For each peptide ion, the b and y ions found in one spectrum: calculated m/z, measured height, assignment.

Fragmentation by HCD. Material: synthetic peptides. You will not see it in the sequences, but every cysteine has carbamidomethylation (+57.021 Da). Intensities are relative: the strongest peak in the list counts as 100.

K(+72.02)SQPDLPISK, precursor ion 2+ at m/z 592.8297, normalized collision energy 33
[
mz 769.445 abund 100 [y7]
mz 444.282 abund 83 [y4]
mz 416.214 abund 32 [b3]
mz 557.366 abund 32 [y5]
mz 234.145 abund 29 [y2]
mz 984.536 abund 26 [y9]
mz 288.155 abund 25 [b2]
mz 897.504 abund 10 [y8]
mz 147.113 abund 8 [y1]
mz 672.393 abund 7 [y6]
mz 741.378 abund 6 [b6]
mz 347.229 abund 3 [y3]
mz 628.294 abund 3 [b5]
mz 385.226 abund 3 [y7++]
mz 838.430 abund 1 [b7]
mz 513.267 abund 1 [b4]
mz 371.193 abund 1 [b6++]
mz 951.515 abund 1 [b8]
mz 419.719 abund 1 [b7++]
]

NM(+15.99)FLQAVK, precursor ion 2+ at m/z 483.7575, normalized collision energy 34
[
mz 147.113 abund 100 [y1]
mz 705.429 abund 35 [y6]
mz 558.361 abund 32 [y5]
mz 262.086 abund 24 [b2]
mz 317.218 abund 20 [y3]
mz 445.277 abund 17 [y4]
mz 246.181 abund 15 [y2]
mz 409.154 abund 9 [b3]
]

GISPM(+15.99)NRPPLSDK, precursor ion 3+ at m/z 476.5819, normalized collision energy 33
[
mz 147.113 abund 100 [y1]
mz 585.800 abund 33 [y10++]
mz 171.113 abund 30 [b2]
mz 258.145 abund 28 [b3]
mz 629.316 abund 27 [y11++]
mz 656.361 abund 17 [y6]
mz 349.172 abund 15 [y3]
mz 262.140 abund 13 [y2]
mz 926.505 abund 12 [y8]
mz 537.274 abund 11 [y9++]
mz 175.090 abund 7 [y3++]
]

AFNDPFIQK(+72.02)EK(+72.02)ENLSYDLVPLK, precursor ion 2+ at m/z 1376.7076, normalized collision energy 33
[
mz 357.250 abund 100 [y3]
mz 805.388 abund 19 [b7]
mz 147.113 abund 16 [y1]
mz 692.304 abund 14 [b6]
mz 448.183 abund 14 [b4]
mz 456.318 abund 13 [y4]
mz 1490.810 abund 10 [y12]
mz 934.524 abund 10 [y8]
mz 219.113 abund 9 [b2]
mz 1161.651 abund 9 [y10]
mz 260.197 abund 9 [y2]
mz 569.402 abund 8 [y5]
mz 1619.853 abund 8 [y13]
mz 933.446 abund 8 [b8]
mz 1819.969 abund 8 [y14]
mz 1290.694 abund 8 [y11]
mz 545.235 abund 6 [b5]
mz 684.429 abund 5 [y6]
mz 847.492 abund 5 [y7]
mz 1133.563 abund 4 [b9]
mz 1047.609 abund 4 [y9]
mz 1948.027 abund 4 [y15]
mz 333.156 abund 3 [b3]
mz 1153.120 abund 3 [y18++]
mz 1262.605 abund 2 [b10]
mz 1591.764 abund 2 [b12]
]

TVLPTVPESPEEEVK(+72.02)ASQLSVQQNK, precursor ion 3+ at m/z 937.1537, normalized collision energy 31
[
mz 147.113 abund 100 [y1]
mz 201.123 abund 61 [b2]
mz 703.373 abund 47 [y6]
mz 1332.174 abund 34 [b24++]
mz 1102.585 abund 30 [y10]
mz 816.457 abund 29 [y7]
mz 611.376 abund 28 [b6]
mz 517.273 abund 27 [y4]
mz 314.207 abund 22 [b3]
mz 1302.701 abund 21 [y11]
mz 616.341 abund 19 [y5]
mz 1031.548 abund 15 [y9]
mz 261.156 abund 14 [y2]
mz 389.214 abund 10 [y3]
mz 997.502 abund 6 [b18++]
mz 924.504 abund 5 [b9]
mz 944.516 abund 5 [y8]
mz 1100.042 abund 5 [y19++]
mz 1150.599 abund 4 [b11]
mz 1507.753 abund 3 [b14]
mz 512.308 abund 2 [b5]
mz 551.796 abund 2 [y10++]
mz 651.854 abund 2 [y11++]
mz 854.438 abund 1 [b15++]
mz 837.472 abund 1 [b8]
mz 1778.906 abund 1 [b16]
mz 195.111 abund 1 [y3++]
]